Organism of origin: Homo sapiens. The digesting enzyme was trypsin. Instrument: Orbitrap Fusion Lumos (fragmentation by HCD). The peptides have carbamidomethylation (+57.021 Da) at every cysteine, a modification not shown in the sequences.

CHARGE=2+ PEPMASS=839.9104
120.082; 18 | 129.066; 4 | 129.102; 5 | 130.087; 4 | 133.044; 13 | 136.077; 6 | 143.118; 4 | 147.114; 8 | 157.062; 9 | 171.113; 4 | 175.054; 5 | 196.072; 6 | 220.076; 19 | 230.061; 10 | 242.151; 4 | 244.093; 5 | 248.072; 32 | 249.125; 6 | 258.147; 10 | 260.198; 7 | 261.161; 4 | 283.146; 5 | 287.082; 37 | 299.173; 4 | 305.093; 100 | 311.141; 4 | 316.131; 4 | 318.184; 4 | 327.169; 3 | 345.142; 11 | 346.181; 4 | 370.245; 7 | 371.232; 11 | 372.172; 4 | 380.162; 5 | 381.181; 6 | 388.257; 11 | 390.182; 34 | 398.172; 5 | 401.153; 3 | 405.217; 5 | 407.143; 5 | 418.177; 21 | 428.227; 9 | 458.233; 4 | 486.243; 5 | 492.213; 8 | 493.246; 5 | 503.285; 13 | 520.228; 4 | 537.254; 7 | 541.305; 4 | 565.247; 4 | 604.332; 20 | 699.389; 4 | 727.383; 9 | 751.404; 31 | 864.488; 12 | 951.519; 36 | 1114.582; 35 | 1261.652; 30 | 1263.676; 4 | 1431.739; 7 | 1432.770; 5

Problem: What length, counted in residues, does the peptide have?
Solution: Peptide length = 14 residues.

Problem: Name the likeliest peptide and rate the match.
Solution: {"CSGLFYSIFTDQLK": "near certain, 99%"}

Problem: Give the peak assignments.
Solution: b3 305.09, b3-H2O 287.08, y8 951.52, y9 1114.58, a4 390.18, b2 248.07, y6 751.40, y10 1261.65, b4 418.18, y5 604.33, a2 220.08, imm. F 120.08, y4 503.29, a1 133.04, y7 864.49, y3-NH3 371.23, internal TDQ 345.14, y3 388.26, internal SGL 258.15, b2-H2O 230.06, y1 147.11, internal FTDQ 492.21, a5 537.25, y2 260.20, y3-H2O 370.25, imm. Y 136.08, internal FT 249.13, internal SGLF 405.22, internal FYS 398.17, internal FYS-H2O 380.16, internal DQ 244.09, internal FY-CO 283.15, y1-H2O 129.10, internal GLF 318.18, b5 565.25, internal LF 261.16, internal QL 242.15, internal GL-CO 143.12, internal GL 171.11, internal FY 311.14, y1-NH3 130.09

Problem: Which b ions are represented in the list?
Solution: b2, b3, b4 and b5.

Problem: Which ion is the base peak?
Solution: m/z: 305.093 | Ion: b3 | Description: the first 3 residues (CSG), charge 1+